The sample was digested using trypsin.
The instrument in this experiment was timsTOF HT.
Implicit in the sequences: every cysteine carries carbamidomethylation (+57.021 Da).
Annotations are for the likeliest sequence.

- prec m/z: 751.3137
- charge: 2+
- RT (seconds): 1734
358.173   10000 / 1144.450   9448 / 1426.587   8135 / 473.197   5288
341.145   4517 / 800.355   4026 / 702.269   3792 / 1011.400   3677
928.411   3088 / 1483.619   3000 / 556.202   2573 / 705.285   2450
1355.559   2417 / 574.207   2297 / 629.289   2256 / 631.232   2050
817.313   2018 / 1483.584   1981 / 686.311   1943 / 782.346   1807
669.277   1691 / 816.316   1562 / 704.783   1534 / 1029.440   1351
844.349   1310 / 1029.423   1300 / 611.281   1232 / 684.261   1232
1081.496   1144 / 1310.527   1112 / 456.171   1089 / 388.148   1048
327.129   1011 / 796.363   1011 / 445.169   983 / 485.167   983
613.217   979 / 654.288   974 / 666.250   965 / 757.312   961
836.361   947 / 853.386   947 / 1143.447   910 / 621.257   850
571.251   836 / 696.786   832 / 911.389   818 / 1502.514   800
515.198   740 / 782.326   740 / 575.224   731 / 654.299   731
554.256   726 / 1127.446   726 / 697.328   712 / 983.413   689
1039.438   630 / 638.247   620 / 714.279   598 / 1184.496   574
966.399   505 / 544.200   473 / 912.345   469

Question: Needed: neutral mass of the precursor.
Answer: Using (m/z − 1.00728) × 2, the mass is 1500.613 Da.

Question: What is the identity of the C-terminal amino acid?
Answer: Residue: glycine (G).

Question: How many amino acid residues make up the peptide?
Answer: It contains 18 residues.

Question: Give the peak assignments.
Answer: 358.17 -> y4, 473.20 -> y5, 629.29 -> y7, 686.31 -> y8, 800.36 -> y9, 928.41 -> y11, 388.15 -> b5, 445.17 -> b6, 574.21 -> b7, 631.23 -> b8, 702.27 -> b9, 816.32 -> b10, 1029.42 -> b13, 1144.45 -> b14, 1355.56 -> b16, 1426.59 -> b17, 341.15 -> y4-NH3, 456.17 -> y5-NH3, 554.26 -> y6-H2O, 611.28 -> y7-H2O, 669.28 -> y8-NH3, 782.35 -> y9-H2O, 853.39 -> y10-H2O, 911.39 -> y11-NH3, 1039.44 -> y12-H2O, 556.20 -> b7-H2O, 613.22 -> b8-H2O, 684.26 -> b9-H2O, 912.35 -> b12-H2O, 327.13 -> int DPN

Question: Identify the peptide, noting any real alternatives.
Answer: GGDASGEGANGGVDPNAG (0.99)

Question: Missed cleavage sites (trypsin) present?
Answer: None.

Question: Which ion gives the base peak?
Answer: The peak at m/z 358.173 comes from y4, that is, the last 4 residues (PNAG), charge 1+.

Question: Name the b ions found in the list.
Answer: b5, b6, b7, b8, b9, b10, b13, b14, b16 and b17.

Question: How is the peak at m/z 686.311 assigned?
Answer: The peak at m/z 686.311 comes from y8, that is, the last 8 residues (GGVDPNAG), charge 1+.